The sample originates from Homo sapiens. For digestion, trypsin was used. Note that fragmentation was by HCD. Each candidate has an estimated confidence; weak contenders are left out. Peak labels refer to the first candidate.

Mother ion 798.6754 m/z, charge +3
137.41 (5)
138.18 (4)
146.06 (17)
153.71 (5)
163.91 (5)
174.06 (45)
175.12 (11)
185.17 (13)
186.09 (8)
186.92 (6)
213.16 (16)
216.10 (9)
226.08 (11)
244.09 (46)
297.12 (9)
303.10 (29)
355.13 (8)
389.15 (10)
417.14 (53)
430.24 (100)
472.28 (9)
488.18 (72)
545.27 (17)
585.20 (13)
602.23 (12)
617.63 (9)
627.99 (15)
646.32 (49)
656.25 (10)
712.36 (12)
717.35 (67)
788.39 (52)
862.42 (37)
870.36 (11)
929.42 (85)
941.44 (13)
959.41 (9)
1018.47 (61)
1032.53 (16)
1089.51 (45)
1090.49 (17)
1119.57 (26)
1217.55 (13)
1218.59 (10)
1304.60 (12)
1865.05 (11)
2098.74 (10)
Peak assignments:
175.12,y(1) +R
430.24,y(4) +GPT
545.27,y(5) +D
646.32,y(6) +T
717.35,y(7) +A
788.39,y(8) +A
1090.49,y(11) +AAC[Carbamidomethyl]
174.06,b(1) +[Acetyl]-M
303.10,b(2) +E
417.14,b(3) +N
488.18,b(4) +A
602.23,b(6) +GG
585.20,b(6)-17
146.06,a(1)
389.15,a(3)
186.09,int(NA)
216.10,int(SGA)
226.08,int(EN-18)
244.09,int(EN)
What it could be:
#1 [Acetyl]-MENAGGAEGTESGAAAC[Carbamidomethyl]AATDGPTR: 99%
Modified residues: acetylation on the N-terminus and carbamidomethylation on C17
Monoisotopic mass: 2392.9860 Da
Matched intensity: 57%
Species: Homo sapiens
Measured neutral mass: 2393.004 Da
Residues the ladder does not order: A7-A14, A15-C17, G22-T24